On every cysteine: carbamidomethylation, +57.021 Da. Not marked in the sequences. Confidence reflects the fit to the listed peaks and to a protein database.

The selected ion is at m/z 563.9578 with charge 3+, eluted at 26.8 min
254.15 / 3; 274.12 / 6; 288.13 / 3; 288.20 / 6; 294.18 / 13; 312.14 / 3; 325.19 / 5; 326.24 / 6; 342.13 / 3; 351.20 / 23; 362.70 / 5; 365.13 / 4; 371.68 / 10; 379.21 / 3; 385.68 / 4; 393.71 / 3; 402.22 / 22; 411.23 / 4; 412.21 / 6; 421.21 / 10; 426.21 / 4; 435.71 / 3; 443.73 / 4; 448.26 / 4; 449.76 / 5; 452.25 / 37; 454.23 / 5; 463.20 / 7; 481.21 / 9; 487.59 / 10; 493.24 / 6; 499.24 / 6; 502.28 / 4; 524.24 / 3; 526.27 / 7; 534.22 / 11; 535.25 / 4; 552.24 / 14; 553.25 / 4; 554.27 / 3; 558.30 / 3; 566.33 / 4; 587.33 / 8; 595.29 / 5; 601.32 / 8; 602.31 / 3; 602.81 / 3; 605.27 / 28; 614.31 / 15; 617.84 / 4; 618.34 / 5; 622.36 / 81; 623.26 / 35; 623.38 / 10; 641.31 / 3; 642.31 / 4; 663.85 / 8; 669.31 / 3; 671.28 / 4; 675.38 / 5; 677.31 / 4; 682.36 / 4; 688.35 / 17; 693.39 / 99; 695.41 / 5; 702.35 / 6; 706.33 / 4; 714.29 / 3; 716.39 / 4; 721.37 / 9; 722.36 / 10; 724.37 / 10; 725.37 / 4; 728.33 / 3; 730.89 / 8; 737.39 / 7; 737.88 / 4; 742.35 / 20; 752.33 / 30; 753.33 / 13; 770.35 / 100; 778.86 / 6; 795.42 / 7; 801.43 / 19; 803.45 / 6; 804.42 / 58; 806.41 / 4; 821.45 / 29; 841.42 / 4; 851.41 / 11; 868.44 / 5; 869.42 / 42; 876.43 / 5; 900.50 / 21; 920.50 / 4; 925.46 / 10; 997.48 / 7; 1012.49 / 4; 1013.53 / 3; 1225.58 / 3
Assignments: y2 294.18, b6(2+) 312.14, y3 351.20, internal-VHAA 379.21, b7(2+) 385.68, y8-18(2+) 402.22, y8(2+) 411.23, y4 452.25, b4-18 463.20, b4 481.21, b9(2+) 499.24, a5 524.24, b5 552.24, b11-18(2+) 554.27, b6-18 605.27, y6 622.36, y7-18 675.38, y7 693.39, a7 742.35, b7-18 752.33, b7 770.35, y8-18 803.45, y8-17 804.42, y8 821.45, a8 841.42, b8-18 851.41, b8 869.42, b9 997.48
Proposed peptides:
1. EDVHAAFVQAGLTGFK	near certain, 99%
Formula: C77H116N20O23
Theoretical neutral mass: 1688.8522 Da
Precursor mass error: -0.4 ppm
Protein: Immunity MXAN-0049 protein domain-containing protein (HNV28_30920, A0A7Y4MUG1)
Species: Myxococcus xanthus
Measured neutral mass: 1688.852 Da
Order taken from the database: E1-H4, G11-L12, F15-K16
Likely also present: LLVLSPDELK, charge 2, m/z 563.84; its peaks: b3 326.24, y5 601.32, y6 688.35, y7 801.43, y8 900.50

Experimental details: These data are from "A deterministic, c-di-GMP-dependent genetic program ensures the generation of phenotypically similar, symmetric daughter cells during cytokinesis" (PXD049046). Taxonomy: Myxococcus xanthus. Sample details: material: cells; treatment: biotin 100 µM and cephalexin 35 µg/ml; time: 4 h; medium: 1% CTT liquid medium; extract: streptavidin enrichment of biotinylated proteins, on-bead tryptic digest. Digested with trypsin. Acquisition: HCD on Orbitrap Exploris 480.